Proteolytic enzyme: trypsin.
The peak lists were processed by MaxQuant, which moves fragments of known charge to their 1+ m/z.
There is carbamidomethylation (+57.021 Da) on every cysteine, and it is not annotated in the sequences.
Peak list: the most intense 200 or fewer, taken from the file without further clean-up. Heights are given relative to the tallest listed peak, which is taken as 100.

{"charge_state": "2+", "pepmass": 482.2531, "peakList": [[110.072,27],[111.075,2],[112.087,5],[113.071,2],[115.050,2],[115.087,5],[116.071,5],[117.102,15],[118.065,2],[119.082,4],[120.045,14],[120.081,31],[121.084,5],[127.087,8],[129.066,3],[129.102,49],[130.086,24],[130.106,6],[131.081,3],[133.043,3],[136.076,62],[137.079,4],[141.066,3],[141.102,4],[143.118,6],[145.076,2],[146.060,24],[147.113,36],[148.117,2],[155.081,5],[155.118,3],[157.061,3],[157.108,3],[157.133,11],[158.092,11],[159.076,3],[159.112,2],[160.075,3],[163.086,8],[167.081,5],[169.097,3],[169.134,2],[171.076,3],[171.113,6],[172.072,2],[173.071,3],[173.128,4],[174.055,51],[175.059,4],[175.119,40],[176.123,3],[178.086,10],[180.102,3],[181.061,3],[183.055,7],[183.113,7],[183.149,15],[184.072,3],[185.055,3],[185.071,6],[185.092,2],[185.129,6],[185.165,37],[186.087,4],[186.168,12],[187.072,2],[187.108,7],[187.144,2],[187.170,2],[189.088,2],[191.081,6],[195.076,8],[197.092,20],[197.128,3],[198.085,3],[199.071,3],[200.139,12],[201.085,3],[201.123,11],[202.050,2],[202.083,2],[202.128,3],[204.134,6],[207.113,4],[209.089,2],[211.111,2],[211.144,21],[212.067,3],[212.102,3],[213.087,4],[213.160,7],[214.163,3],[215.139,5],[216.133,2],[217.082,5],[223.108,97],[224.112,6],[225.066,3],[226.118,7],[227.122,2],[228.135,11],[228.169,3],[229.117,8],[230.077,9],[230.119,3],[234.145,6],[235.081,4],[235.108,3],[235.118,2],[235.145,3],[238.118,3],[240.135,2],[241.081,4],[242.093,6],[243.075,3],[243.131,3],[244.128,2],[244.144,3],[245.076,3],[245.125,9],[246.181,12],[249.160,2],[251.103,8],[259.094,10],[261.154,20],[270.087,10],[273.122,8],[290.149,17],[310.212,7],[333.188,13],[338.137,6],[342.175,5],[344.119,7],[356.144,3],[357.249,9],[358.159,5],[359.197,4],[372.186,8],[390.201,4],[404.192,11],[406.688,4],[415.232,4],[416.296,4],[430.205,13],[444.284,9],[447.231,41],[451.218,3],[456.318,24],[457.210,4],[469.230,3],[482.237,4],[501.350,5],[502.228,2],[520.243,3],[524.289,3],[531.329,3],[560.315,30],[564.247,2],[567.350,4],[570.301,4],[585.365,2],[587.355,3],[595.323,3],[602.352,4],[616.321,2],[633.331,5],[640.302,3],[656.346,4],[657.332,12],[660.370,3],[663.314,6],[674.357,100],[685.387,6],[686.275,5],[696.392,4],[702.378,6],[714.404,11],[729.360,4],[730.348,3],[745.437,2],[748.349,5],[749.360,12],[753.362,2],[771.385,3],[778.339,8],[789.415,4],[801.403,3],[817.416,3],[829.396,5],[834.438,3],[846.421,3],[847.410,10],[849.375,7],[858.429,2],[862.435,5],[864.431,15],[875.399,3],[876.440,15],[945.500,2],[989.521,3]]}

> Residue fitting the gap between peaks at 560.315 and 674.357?
The residue matching the gap of 114.042 is asparagine (N), residue mass 114.043.

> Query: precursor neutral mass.
962.492 Da [(m/z − 1.00728) × 2].

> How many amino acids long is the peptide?
Length: 8 residues.

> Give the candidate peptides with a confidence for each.
VW[Trp->Kynurenin]NINASR 90%

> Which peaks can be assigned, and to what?
imm R-17 = 112.09, y1-18 = 157.11, y1-17 = 158.09, y1 = 175.12, y1 isotope = 176.12, y2-17 = 245.13, b2 = 290.15, y3 = 333.19, int. NIN = 342.18, b3 = 404.19, y4-17 = 430.21, y4 = 447.23, y5 = 560.32, y6-18 = 656.35, y6-17 = 657.33, y6 = 674.36, y7-18 = 846.42, y7-17 = 847.41, y7 = 864.43